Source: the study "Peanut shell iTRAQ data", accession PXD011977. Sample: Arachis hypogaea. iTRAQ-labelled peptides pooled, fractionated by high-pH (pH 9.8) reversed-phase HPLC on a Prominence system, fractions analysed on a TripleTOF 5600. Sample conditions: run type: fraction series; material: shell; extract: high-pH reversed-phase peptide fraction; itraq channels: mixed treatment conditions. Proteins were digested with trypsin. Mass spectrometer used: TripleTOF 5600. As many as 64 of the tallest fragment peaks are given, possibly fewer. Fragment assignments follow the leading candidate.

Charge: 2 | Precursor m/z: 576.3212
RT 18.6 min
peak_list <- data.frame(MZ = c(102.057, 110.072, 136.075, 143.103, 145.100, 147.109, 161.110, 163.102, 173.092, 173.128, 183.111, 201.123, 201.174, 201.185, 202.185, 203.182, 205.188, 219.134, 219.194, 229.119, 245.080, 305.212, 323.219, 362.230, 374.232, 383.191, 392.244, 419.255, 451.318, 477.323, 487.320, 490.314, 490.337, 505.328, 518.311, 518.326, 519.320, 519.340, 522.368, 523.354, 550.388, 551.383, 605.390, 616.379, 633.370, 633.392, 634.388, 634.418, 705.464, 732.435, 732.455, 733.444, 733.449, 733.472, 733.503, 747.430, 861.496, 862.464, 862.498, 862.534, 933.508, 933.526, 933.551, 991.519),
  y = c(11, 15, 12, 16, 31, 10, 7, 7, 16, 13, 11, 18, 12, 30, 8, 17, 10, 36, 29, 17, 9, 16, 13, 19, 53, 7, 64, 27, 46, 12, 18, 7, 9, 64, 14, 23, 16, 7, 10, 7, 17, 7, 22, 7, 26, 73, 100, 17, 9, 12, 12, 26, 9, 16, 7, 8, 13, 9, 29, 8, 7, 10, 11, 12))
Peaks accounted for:
y2+: 219.134
b1+: 392.244
b2+: 505.328
b3+: 633.392
b4+: 732.455
b5+: 861.496
y2-H2O+: 201.123
b2-H2O+: 487.320
a3+: 605.390
cleaved tag: 305.212
b5+ iso1: 862.498
Candidate peptides: {"[iTRAQ8plex]-SLQVEATV as its M+1 isotope": "tentative, 40%"}